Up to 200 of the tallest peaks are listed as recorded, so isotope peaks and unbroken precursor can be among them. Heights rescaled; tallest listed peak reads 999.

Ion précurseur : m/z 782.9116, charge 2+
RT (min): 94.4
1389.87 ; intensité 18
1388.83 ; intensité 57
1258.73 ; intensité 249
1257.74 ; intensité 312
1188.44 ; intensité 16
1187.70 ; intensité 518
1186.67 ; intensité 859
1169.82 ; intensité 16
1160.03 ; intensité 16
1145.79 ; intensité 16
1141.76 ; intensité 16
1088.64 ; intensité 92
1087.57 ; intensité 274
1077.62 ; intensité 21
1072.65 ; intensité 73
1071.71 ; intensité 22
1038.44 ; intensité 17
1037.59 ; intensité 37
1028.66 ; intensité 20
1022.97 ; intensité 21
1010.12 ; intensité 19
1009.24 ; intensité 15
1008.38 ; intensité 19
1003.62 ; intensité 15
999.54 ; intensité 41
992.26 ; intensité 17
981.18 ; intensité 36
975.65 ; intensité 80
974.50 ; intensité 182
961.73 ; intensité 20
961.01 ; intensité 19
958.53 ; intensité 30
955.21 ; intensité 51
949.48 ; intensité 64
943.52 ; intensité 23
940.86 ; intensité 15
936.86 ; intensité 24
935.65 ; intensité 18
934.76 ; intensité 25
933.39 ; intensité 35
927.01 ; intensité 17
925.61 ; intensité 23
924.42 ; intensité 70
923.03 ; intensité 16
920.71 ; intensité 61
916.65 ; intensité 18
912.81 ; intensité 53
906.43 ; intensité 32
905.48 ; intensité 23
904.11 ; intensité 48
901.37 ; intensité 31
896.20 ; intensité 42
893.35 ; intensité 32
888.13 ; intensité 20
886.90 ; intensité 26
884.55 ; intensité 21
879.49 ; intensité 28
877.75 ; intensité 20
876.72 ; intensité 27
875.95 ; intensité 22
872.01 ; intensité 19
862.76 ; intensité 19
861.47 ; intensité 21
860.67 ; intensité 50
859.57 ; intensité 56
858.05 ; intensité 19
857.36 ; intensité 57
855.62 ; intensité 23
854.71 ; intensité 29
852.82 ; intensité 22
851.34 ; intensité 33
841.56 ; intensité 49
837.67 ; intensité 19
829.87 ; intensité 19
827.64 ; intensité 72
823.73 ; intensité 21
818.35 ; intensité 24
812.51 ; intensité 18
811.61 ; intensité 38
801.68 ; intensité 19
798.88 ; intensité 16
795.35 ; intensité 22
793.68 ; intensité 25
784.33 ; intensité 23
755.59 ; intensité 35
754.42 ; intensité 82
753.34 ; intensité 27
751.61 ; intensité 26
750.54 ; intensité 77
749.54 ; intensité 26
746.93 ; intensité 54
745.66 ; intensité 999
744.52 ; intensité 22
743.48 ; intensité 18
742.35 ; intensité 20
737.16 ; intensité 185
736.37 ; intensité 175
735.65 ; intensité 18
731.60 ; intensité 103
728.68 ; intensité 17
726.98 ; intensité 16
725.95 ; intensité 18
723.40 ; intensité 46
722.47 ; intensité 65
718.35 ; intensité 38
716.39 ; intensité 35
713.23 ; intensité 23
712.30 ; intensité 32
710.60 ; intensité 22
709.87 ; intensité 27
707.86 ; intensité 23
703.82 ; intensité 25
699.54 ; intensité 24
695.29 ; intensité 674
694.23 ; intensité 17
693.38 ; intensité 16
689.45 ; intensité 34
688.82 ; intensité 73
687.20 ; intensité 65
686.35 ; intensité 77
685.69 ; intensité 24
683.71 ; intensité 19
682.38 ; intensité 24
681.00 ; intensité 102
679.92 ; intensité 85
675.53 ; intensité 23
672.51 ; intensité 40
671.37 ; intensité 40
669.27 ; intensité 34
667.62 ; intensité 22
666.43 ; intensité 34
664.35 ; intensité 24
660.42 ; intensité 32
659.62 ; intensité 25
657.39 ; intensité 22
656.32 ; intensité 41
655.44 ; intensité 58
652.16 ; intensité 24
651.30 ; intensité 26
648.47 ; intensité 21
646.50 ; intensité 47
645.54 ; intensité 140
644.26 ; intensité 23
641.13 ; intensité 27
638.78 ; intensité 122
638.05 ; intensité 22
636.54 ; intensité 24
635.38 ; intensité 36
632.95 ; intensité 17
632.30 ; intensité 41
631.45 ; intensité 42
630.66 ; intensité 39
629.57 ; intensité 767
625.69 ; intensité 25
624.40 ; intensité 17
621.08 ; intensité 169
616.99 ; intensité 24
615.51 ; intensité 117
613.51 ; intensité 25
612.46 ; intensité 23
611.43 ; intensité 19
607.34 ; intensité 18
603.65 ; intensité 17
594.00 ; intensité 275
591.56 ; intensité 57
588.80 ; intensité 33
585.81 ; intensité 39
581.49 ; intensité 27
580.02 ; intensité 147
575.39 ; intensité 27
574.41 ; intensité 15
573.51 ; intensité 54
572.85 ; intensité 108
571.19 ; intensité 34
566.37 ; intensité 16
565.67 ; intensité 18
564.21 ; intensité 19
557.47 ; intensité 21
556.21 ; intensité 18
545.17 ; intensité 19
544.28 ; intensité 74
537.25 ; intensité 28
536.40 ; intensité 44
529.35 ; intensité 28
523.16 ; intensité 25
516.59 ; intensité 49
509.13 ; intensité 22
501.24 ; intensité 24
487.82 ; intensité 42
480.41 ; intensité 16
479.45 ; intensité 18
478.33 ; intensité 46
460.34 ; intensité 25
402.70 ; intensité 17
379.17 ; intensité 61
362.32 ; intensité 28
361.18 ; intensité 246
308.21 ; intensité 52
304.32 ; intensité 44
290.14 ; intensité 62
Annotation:
308.21,y3 +MTG
379.17,y4 +A
478.33,y5 +V
974.50,b8
1087.57,b9 +L
1186.67,b10 +V
594.00,b10++
1257.74,b11 +A
629.57,b11++
1388.83,b12 +M
695.29,b12++
745.66,b13++ +T
290.14,y3-H2O
361.18,y4-H2O
949.48,y9-H2O
736.37,b6-H2O or y7-H2O
754.42,y7 or b6
362.32,y4-H2O 13C
479.45,y5 13C
975.65,b8 13C
1088.64,b9 13C
1187.70,b10 13C
1258.73,b11 13C
1389.87,b12 13C
Likeliest peptide: DILQQRGYLVAMTG, probability 0.99
Monoisotopic mass: 1563.8079 Da
Mass error: +0.5 ppm
Share of listed intensity explained: 50%
Cleavages seen: 6 of 13
Order taken from the database: D1-Y8

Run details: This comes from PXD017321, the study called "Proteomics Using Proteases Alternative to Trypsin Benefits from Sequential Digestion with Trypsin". This sample is of Schizosaccharomyces pombe OY26 origin. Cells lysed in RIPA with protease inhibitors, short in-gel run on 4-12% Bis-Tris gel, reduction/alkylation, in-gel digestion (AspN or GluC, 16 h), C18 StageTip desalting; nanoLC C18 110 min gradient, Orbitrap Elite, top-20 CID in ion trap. Recorded for this sample: strain: oy26; material: whole cell lysate; extract: in-gel digest with AspN. Enzyme used for proteolysis: Asp-N. Acquisition: CID on LTQ Orbitrap Elite. The fragment scans are low resolution (about ±0.5 m/z).